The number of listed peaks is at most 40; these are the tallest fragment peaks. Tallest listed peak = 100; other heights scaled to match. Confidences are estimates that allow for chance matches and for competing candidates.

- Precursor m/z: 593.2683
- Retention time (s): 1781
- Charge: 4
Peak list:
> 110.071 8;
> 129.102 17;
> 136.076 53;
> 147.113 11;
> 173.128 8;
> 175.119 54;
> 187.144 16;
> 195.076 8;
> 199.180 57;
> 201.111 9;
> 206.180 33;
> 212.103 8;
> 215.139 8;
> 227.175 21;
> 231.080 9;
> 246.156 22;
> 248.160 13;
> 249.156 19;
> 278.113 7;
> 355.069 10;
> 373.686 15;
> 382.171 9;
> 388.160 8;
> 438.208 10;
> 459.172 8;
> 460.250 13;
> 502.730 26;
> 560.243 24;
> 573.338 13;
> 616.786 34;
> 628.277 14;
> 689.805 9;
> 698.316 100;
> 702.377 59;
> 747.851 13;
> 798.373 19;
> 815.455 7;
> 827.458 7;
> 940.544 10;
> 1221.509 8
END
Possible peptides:
* NPSTPMM(+15.99)TVYLDEEHRYDR (65%)
* NPSTPM(+15.99)MTVYLDEEHRYDR (35%)
From protein: DNA-directed RNA polymerase subunit Rpo1C (rpo1C, Q8U0M5); Protein's organism: Pyrococcus furiosus; Precursor neutral mass: 2369.044 Da
Labelled peaks (best match):
| m/z | ion |
|---|---|
| 175.119 | y1 +R |
| 373.686 | y5^2 |
| 438.208 | y6^2 +E |
| 502.730 | y7^2 +E |
| 560.243 | y8^2 +D |
| 616.786 | y9^2 +L |
| 698.316 | y10^2 +Y |
| 747.851 | y11^2 +V |
| 798.373 | y12^2 +T |
| 212.103 | b2 +NP |
| 628.277 | b6 |
| 689.805 | y10-NH3^2 |
| 195.076 | b2-NH3 |
| 382.171 | b4-H2O |
| 110.071 | immonium H |
| 136.076 | immonium Y |

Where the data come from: Species sampled: Pyrococcus furiosus. Structure-function study of archaeal RNA polymerase and Spt4/5 in Pyrococcus furiosus. Affinity purification-mass spectrometry compared His-tagged RNA polymerase (rpoD-tagged strain) pulldowns with a His-tag-only control strain to identify interacting proteins, four replicates each. The sample: material: His-tag affinity eluate from cell lysate; genotype: His-tagged rpoD (RNA polymerase subunit D); treatment: pulldown bait: His-tagged RNA polymerase; time: 12 hours growth; medium: half-strength SME with yeast extract, peptone, pyruvate; setting: 95 °C, anaerobic. Digestion was done with trypsin. Measurements were performed with Q Exactive HF as the instrument.